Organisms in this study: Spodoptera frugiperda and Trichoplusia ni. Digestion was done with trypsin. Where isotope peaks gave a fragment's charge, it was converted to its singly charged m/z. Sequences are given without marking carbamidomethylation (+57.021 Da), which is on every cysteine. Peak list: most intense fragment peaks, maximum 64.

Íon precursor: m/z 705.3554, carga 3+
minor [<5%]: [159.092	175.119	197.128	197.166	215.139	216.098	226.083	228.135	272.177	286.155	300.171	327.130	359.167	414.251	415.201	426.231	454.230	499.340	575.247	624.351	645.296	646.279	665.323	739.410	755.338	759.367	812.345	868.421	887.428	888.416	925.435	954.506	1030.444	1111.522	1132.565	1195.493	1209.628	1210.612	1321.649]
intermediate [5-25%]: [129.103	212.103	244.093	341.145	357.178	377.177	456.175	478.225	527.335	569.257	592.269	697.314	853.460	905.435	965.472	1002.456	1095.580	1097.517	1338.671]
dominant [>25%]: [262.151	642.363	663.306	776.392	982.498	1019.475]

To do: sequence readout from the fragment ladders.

Precursor record: m/z 705.3554 | charge 3+ | neutral mass 2113.044 Da.

y series, read from the C-terminus, beginning at water plus a proton (19.018):
y1 175.119: +156.101 = R
y2 262.151: +87.032 = S
y3 377.177: +115.026 = maybe D
y4 478.225: +101.048 = T
y5 592.269: +114.044 = N
y6 663.306: +71.037 = A
y7 776.392: +113.086 = L/I
y8 905.435: +129.043 = E
y9 1019.475: +114.040 = N
y10 1132.565: +113.090 = L/I
Mass difference, last y ion to MH+: 981.49 = residues left unassigned

b ions read from the N-terminal end; the starting point is a proton (1.007):
b ion 414.251: +413.244 = residues left unassigned
b ion 527.335: +113.084 = L/I
b ion 642.363: +115.028 = D
b ion 739.410: +97.047 = P
b ion 853.460: +114.050 = N
b ion 982.498: +129.038 = E
b ion 1095.580: +113.082 = L/I
b ion 1209.628: +114.048 = N
b ion 1338.671: +129.043 = E

That gives [413.244]LDPNELNELANT[115.026]SR; these steps do not settle the rest. Each L may be isoleucine.

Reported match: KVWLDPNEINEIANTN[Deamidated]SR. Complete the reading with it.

KVW accounts for the 413.244 gap (calc. 413.243).
N[Deamidated] accounts for the 115.026 gap (calc. 115.027).
Whole peptide: calculated 2113.044 Da, measured 2113.044.

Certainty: 99%
What each peak is: 159.09 imm(W), 175.12 y1, 212.10 int. PN, 216.10 int. NT, 226.08 int. NE-H2O, 228.14 int. IN, 244.09 int. NE, 262.15 y2, 272.18 int. WL-CO, 286.16 int. VW, 300.17 int. WL, 327.13 int. DPN, 341.15 int. PNE, 357.18 int. NEI, 359.17 y3-H2O, 377.18 y3, 414.25 b3, 415.20 int. WLD, 454.23 int. PNEI, 456.18 int. DPNE, 478.23 y4, 499.34 a4, 527.34 b4, 575.25 y5-NH3, 592.27 y5, 624.35 b5-H2O, 642.36 b5, 645.30 y6-H2O, 646.28 y6-NH3, 663.31 y6, 697.31 int. PNEINE, 739.41 b6, 759.37 y7-NH3, 776.39 y7, 853.46 b7, 887.43 y8-H2O, 888.42 y8-NH3, 905.44 y8, 954.51 a8, 965.47 b8-NH3, 982.50 b8, 1002.46 y9-NH3, 1019.48 y9, 1095.58 b9, 1132.57 y10, 1209.63 b10, 1321.65 b11-NH3, 1338.67 b11